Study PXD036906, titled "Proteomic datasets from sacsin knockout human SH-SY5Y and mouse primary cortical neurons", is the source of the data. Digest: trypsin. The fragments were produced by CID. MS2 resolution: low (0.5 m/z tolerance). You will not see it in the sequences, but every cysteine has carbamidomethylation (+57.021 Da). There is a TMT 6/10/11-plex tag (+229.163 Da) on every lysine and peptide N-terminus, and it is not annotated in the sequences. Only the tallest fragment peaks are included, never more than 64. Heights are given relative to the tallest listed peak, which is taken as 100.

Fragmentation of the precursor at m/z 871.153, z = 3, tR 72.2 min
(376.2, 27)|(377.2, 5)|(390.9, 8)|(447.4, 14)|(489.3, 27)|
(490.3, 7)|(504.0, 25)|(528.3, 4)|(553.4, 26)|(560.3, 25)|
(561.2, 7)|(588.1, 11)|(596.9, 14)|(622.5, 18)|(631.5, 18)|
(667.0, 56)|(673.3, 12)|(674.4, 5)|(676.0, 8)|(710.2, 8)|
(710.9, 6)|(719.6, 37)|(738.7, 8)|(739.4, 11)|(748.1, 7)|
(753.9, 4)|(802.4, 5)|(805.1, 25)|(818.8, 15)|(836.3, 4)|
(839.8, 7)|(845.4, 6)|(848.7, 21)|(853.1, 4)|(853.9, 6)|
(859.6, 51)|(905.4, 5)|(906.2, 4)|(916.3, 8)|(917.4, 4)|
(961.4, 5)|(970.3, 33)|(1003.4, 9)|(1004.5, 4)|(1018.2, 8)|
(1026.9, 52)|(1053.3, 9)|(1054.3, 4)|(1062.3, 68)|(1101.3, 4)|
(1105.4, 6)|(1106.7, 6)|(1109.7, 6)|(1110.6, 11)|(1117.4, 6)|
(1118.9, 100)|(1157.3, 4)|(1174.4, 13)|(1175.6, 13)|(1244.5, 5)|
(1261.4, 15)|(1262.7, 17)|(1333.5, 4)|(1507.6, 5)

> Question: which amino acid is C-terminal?
Lysine, written K.

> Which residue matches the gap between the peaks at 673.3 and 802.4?
Subtraction gives 129.1, which matches the residue mass of glutamate (E) (129.0).

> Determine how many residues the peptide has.
21 residues in total.

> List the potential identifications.
NAIHDILVSSASGNSNELALK
Estimated probability: 0.99

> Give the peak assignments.
376.2 (y1) | 489.3 (y2) | 560.3 (y3) | 673.3 (y4) | 802.4 (y5) | 1003.4 (y7) | 1117.4 (y8) | 1174.4 (y9) | 1261.4 (y10) | 667.0 (y11(2+)) | 753.9 (y13(2+)) | 859.6 (y15(2+)) | 528.3 (b3) | 390.9 (b5(2+)) | 447.4 (b6(2+)) | 504.0 (b7(2+)) | 1105.4 (b8) | 553.4 (b8(2+)) | 596.9 (b9(2+)) | 676.0 (b11(2+)) | 719.6 (b12(2+)) | 805.1 (b14(2+)) | 848.7 (b15(2+)) | 905.4 (b16(2+)) | 970.3 (b17(2+)) | 1026.9 (b18(2+)) | 1062.3 (b19(2+)) | 1118.9 (b20(2+)) | 1175.6 (b9-NH3) | 631.5 (y10(2+) or b10-H2O(2+)) | 739.4 (b13-NH3(2+) or b13-H2O(2+)) | 916.3 (y6 or y16(2+)) | 1053.3 (b19-H2O(2+) or b19-NH3(2+)) | 377.2 (y1 M+1) | 490.3 (y2 M+1) | 561.2 (y3 M+1) | 674.4 (y4 M+1) | 1004.5 (y7 M+1)

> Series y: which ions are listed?
y1, y2, y3, y4, y5, y7, y8, y9, y10, y11, y13 and y15.

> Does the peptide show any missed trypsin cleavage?
It has none.